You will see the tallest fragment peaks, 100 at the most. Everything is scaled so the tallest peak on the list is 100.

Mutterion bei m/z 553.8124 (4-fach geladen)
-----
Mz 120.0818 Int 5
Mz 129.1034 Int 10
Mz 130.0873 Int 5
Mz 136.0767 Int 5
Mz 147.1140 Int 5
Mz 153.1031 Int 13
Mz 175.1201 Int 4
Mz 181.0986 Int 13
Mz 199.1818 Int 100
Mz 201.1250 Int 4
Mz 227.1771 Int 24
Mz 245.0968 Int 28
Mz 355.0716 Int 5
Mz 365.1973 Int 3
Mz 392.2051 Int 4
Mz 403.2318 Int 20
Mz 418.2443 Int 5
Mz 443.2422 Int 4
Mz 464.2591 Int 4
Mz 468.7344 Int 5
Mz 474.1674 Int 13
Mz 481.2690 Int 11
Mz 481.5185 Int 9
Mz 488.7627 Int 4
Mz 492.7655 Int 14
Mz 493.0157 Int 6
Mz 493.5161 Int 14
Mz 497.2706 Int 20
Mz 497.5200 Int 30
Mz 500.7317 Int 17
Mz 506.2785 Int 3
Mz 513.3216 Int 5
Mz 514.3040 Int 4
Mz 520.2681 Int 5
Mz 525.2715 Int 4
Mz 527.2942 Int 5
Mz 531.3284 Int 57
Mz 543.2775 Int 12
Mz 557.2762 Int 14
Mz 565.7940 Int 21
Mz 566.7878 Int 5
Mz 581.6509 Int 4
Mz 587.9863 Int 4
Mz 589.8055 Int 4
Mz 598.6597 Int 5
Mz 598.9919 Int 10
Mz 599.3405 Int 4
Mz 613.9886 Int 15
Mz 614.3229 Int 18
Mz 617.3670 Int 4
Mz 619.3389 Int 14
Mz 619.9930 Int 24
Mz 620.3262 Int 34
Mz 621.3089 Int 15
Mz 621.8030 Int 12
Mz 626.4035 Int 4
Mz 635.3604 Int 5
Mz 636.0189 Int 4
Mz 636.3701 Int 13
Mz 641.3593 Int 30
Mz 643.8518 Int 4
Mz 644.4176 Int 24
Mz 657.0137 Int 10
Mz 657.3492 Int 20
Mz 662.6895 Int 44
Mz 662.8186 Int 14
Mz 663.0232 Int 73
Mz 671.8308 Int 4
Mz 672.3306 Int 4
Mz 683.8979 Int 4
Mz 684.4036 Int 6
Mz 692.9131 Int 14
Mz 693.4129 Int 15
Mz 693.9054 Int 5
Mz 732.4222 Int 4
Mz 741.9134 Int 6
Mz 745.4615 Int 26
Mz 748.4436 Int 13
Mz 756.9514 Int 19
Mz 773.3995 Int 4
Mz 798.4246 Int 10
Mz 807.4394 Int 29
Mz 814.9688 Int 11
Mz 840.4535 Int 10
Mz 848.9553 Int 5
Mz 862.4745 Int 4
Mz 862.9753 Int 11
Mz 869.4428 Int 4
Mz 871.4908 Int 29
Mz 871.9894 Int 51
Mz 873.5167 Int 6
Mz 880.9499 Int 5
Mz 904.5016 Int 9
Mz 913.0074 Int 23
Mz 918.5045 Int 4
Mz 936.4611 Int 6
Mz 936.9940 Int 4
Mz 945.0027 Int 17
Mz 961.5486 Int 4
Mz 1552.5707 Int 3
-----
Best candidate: LLPM(+15.99)NDQIRELQTIIRDK [firm]
Error: +7.2 ppm; Explained intensity: 50%; Source protein: Uracil phosphoribosyltransferase homolog (UPRT, Q96BW1); Measured neutral mass: 2211.220 Da
Peak assignments:
y1-H2O: 129.1034
y1-NH3: 130.0873
y1: 147.1140
a2: 199.1818
b2: 227.1771
y3: 418.2443
internal-PM(+15.99)ND: 474.1674
y16⁴⁺: 497.2706
y16⁴⁺+i: 497.5200
y4-H2O: 513.3216
y4-NH3: 514.3040
internal-QIRE: 527.2942
y4: 531.3284
y5-H2O: 626.4035
y5: 644.4176
y16³⁺: 662.6895
y16³⁺+i: 663.0232
y11-NH3²⁺: 684.4036
y11²⁺: 692.9131
y11²⁺+i: 693.4129
y6: 745.4615
y12-NH3²⁺: 748.4436
y12²⁺: 756.9514
y14-H2O²⁺: 862.4745
y14-NH3²⁺: 862.9753
y14²⁺: 871.4908
y14²⁺+i: 871.9894
y7: 873.5167
y15-CH4SO²⁺: 913.0074
y15²⁺: 945.0027

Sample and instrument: The biological material was derived from Homo sapiens. The digest was prepared with trypsin. These are HCD spectra.